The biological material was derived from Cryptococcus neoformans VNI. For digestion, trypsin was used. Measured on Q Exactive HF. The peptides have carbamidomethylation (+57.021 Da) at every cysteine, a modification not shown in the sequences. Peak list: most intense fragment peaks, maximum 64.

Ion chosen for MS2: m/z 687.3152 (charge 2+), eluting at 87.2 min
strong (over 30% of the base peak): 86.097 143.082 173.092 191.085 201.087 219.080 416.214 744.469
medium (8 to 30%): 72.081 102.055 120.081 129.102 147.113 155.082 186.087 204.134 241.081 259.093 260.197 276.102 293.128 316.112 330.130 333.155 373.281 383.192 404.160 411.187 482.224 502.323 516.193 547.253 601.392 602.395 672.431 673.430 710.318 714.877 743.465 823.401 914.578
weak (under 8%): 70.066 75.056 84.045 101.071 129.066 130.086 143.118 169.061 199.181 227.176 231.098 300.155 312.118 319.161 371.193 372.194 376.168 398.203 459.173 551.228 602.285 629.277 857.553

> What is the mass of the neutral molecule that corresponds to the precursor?
A neutral mass of 1372.616 Da follows from (m/z − 1.00728) × 2.

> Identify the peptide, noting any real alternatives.
SMGQFIYMPDGK
Estimated confidence: 99%

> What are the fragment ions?
147.113 -> y1, 204.134 -> y2, 319.161 -> y3, 416.214 -> y4, 547.253 -> y5, 710.318 -> y6, 823.401 -> y7, 219.080 -> b2, 276.102 -> b3, 404.160 -> b4, 551.228 -> b5, 129.102 -> y1-H2O, 130.086 -> y1-NH3, 398.203 -> y4-H2O, 191.085 -> a2, 376.168 -> a4, 333.155 -> int. GQF, 70.066 -> immonium P, 84.045 -> immonium Q-NH3, 86.097 -> immonium L/I, 101.071 -> immonium Q, 120.081 -> immonium F
Probable co-eluting peptide: AEEEGIAAVEILK, charge 2, m/z 686.37; its peaks: 201.087 -> b2, 260.197 -> y2, 330.130 -> b3, 373.281 -> y3, 459.173 -> b4, 502.323 -> y4, 516.193 -> b5, 601.392 -> y5, 629.277 -> b6, 672.431 -> y6, 743.465 -> y7